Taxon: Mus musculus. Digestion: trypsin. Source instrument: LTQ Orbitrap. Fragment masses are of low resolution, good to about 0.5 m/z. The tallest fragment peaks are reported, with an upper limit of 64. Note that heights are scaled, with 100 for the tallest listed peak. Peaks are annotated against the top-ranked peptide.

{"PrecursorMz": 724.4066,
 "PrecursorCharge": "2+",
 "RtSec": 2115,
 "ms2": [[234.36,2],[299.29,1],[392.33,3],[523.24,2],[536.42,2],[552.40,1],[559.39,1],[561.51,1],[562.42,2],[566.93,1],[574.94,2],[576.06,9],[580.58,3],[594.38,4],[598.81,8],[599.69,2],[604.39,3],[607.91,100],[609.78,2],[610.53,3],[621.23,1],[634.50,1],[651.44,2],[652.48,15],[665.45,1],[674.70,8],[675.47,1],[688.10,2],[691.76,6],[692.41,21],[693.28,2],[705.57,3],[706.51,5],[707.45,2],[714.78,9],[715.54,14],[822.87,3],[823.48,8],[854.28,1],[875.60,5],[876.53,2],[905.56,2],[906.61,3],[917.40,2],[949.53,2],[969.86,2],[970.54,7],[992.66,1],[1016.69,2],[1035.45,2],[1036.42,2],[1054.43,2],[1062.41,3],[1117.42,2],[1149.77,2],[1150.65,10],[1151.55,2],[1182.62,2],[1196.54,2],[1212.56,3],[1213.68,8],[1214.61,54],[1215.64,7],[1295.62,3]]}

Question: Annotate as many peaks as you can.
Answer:
* 523.24 = y4
* 594.38 = y5 +A
* 823.48 = y8 +TGA
* 970.54 = y9 +M[+15.9949]
* 1214.61 = y11 +PF
* 607.91 = y11++
* 392.33 = b7++
* 1054.43 = b10 +AAE
* 1182.62 = b11 +Q
* 1295.62 = b12 +I
* 598.81 = y11-H2O++
* 715.54 = precursor-H2O++
* 1215.64 = y11 iso1

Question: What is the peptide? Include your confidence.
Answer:
- VK[+6.0201]PFM[+15.9949]TGAAEQIK[+6.0201] | secure